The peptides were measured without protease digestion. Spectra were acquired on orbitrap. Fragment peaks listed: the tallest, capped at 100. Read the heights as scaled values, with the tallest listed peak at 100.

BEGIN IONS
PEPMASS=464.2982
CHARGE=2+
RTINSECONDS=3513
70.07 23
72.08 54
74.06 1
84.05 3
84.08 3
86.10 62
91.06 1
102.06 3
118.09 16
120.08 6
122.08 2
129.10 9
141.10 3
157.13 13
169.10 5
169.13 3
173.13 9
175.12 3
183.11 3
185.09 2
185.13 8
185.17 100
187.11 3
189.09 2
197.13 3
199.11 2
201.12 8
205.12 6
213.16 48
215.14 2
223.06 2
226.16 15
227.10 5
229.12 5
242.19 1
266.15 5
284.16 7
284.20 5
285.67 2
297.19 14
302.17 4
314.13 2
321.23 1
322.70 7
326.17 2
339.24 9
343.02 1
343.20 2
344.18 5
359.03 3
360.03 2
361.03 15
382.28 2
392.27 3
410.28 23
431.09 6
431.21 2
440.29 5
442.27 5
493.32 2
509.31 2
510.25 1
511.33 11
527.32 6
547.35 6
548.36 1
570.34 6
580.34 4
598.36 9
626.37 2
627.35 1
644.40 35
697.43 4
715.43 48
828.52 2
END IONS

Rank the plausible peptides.
VIAPKITSV - high

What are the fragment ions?
70.07  P immonium
72.08  V immonium
74.06  T immonium
84.08  K-NH3 immonium
86.10  L/I immonium
118.09  y1
141.10  internal AP-CO
157.13  internal IA-CO
169.10  internal AP
185.13  internal IA
185.17  a2
187.11  y2-H2O
189.09  internal TS
197.13  internal IT-H2O
205.12  y2
213.16  b2
215.14  internal IT
226.16  internal PK
242.19  internal KI
284.16  internal ITS-H2O
284.20  b3
297.19  internal APK
302.17  internal ITS
322.70  y6^2
339.24  internal PKI
410.28  internal IAPK
440.29  internal PKIT
527.32  internal PKITS
547.35  y5
644.40  y6
697.43  y7-H2O
715.43  y7
828.52  y8